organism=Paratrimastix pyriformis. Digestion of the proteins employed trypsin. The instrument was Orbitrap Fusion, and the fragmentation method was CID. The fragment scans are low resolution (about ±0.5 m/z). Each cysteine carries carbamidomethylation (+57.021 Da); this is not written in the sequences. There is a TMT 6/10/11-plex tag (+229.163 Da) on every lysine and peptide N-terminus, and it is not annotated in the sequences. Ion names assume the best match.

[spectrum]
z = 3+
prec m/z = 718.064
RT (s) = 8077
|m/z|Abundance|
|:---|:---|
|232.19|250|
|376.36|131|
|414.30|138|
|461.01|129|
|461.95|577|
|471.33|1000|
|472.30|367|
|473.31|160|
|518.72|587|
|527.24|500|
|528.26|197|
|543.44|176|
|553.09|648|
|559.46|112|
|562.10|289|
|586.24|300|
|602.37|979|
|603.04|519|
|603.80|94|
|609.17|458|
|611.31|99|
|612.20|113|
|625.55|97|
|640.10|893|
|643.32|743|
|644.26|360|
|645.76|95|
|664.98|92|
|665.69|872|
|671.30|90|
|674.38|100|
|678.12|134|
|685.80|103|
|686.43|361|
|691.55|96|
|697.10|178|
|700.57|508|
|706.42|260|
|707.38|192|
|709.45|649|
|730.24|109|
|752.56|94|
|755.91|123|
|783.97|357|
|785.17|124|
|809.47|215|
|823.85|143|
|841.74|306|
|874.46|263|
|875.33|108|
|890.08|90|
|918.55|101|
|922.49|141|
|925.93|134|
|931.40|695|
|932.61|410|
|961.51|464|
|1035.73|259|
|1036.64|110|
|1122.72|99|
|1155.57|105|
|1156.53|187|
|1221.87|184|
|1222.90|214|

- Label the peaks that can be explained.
  232.19 y2+; 414.30 b2+; 471.33 y5+; 472.30 y5+ iso1; 527.24 b3+; 528.26 b3+ iso1; 553.09 b10-H2O++; 559.46 y12++; 562.10 b10++; 586.24 y6+; 602.37 b11-H2O++; 611.31 b11++; 640.10 b12++; 643.32 y7+; 644.26 y7+ iso1; 752.56 b6+; 755.91 b14++ or y17-H2O++; 783.97 b15++; 809.47 b7+; 841.74 b16++; 874.46 y9+; 875.33 y9+ iso1; 890.08 b17++; 922.49 b8+; 931.40 y10+; 961.51 b19++; 1035.73 b9+; 1036.64 b9+ iso1; 1122.72 b10+; 1221.87 b11+

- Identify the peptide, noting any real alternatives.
  ALLPGAGLLSVGCAGDPAAGR (0.99)

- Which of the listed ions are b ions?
  b2, b3, b6, b7, b8, b9, b10, b11, b12, b15, b16, b17 and b19.

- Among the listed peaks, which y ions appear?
  y2, y5, y6, y7, y9, y10 and y12.